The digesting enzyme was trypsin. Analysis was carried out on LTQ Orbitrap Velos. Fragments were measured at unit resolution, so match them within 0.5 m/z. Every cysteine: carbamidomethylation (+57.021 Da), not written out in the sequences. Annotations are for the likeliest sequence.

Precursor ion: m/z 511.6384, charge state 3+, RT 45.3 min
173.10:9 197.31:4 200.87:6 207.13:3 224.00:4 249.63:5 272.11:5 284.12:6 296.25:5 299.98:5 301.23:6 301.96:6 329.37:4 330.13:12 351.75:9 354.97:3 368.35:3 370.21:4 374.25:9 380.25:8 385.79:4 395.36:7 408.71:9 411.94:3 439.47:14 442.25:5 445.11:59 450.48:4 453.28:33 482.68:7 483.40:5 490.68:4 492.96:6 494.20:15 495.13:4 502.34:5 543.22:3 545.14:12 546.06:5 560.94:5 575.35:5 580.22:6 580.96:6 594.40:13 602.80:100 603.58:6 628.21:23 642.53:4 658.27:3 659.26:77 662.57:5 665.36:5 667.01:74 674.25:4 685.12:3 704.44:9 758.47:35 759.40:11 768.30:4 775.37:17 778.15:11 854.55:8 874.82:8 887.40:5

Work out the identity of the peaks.
545.14 [y6]; 659.26 [y8]; 330.13 [y8^2]; 758.47 [y9]; 453.28 [y10^2]; 602.80 [y12^2]; 667.01 [y13^2]; 445.11 [y13^3]; 628.21 [b5]; 775.37 [b6]; 665.36 [b13^2]; 173.10 [a2]; 301.23 [a3]; 546.06 [y6 13C]; 759.40 [y9 13C]

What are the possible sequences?
SLKWIFVGGKGGVGK
Est. probability: 99%

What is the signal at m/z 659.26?
The ion observed at m/z 659.26 is y8. It represents the last 8 residues (GGKGGVGK), charge 1+.